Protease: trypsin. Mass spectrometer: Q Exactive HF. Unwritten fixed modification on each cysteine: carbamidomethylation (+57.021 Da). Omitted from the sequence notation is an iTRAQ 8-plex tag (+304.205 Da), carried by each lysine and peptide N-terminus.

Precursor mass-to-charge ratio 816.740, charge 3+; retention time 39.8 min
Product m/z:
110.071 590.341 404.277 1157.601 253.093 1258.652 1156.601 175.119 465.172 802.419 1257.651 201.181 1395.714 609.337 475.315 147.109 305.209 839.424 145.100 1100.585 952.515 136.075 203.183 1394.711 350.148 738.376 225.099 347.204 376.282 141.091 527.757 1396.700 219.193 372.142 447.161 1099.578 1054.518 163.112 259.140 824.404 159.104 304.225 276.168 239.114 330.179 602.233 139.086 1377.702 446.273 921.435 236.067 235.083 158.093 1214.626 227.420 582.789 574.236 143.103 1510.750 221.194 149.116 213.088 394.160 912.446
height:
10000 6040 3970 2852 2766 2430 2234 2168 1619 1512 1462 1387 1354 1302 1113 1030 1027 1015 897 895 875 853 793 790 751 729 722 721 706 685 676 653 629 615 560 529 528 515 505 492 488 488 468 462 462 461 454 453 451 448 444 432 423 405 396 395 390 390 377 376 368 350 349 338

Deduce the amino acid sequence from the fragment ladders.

The precursor is at m/z 816.740, its charge is 3+, and its neutral mass is 2447.198 Da.

y series from the C-terminal end, starting value H2O + H+ (19.018):
y1 175.119: +156.101 = R
y2 276.168: +101.049 = T
y3 347.204: +71.036 = A
y4 446.273: +99.069 = V
y5 609.337: +163.064 = Y
y6 738.376: +129.039 = E
y7 839.424: +101.048 = T
y8 952.515: +113.091 = L/I
y9 1099.578: +147.063 = F
y10 1156.601: +57.023 = G
y11 1257.651: +101.050 = T
y12 1394.711: +137.060 = H
Spacing between the final y ion and MH+: 1053.49 = a gap, not read here

Beginning at a proton (1.007), read the b ions from the N-terminus:
b1 404.277: +403.270 = V with the terminal +304.21
b2 475.315: +71.038 = A
b3 590.341: +115.026 = D
b5 802.419: +212.078 = maybe D + P; order not shown
b7 1054.518: +252.099 = maybe D + H; order not shown

These steps get as far as VAD<gap 212.078><gap 252.099>HTGFLTEYVATR, leaving the gaps open. Leu and Ile weigh the same, so both are written L.

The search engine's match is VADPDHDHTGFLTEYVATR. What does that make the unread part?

The gap of 212.078 is PD, calculated 212.080.
The gap of 252.099 is HD, calculated 252.086.
Whole peptide: calculated 2447.202 Da, measured 2447.198.

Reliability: secure, 99%
Annotated peaks: 110.071: H immonium, 136.075: Y immonium, 158.093: y1-NH3, 175.119: y1, 213.088: internal DP, 225.099: internal DH-CO, 239.114: internal HT, 253.093: internal DH, 259.140: y2-NH3, 276.168: y2, 330.179: y3-NH3, 347.204: y3, 350.148: internal PDH, 376.282: a1, 394.160: internal TEY, 404.277: b1, 446.273: y4, 465.172: internal DPDH, 475.315: b2, 527.757: b7^2, 590.341: b3, 602.233: internal PDHDH, 609.337: y5, 738.376: y6, 802.419: b5, 839.424: y7, 921.435: y16-NH3^2, 952.515: y8, 1054.518: b7, 1099.578: y9, 1156.601: y10, 1157.601: y10 M+1, 1257.651: y11, 1377.702: y12-NH3, 1394.711: y12